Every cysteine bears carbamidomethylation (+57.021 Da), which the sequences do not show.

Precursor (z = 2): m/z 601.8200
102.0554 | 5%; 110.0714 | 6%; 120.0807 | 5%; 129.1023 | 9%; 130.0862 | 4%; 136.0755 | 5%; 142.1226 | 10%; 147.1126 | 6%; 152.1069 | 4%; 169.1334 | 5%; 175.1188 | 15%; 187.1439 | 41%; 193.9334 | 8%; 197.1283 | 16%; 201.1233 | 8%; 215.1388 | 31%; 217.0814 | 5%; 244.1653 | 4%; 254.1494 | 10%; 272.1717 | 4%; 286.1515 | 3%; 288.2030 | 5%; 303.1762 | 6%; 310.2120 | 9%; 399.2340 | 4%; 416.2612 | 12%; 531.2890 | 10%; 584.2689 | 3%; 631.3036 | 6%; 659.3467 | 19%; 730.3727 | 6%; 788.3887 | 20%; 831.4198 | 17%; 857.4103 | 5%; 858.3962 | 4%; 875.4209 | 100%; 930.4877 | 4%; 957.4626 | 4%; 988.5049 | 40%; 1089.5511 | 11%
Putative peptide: LTISEQN(deam)IQR (near certain, 98%)
Mods: deamidation on N7; Calculated mass: 1201.6303 Da; Precursor error: -4.0 ppm; Bond coverage: 9 of 9; From protein: Apolipoprotein B-100 (APOB, P04114); Residues: 335-344; Residues the ladder does not order: none
Peak labels: 102.0554 is imm(E), 175.1188 is y1+, 187.1439 is a2+, 197.1283 is b2-H2O+, 201.1233 is internal IS, 215.1388 is b2+, 217.0814 is internal SE, 286.1515 is y2-NH3+, 303.1762 is y2+, 310.2120 is b3-H2O+, 399.2340 is y3-NH3+, 416.2612 is y3+, 531.2890 is y4+, 659.3467 is y5+, 788.3887 is y6+, 857.4103 is y7-H2O+, 858.3962 is y7-NH3+, 875.4209 is y7+, 988.5049 is y8+, 1089.5511 is y9+

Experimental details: Source species: Homo sapiens. Sample details: extract: depleted plasma, basic reversed-phase peptide fraction; fraction: 3. Proteins were subjected to digestion with trypsin. The experiment used HCD for fragmentation.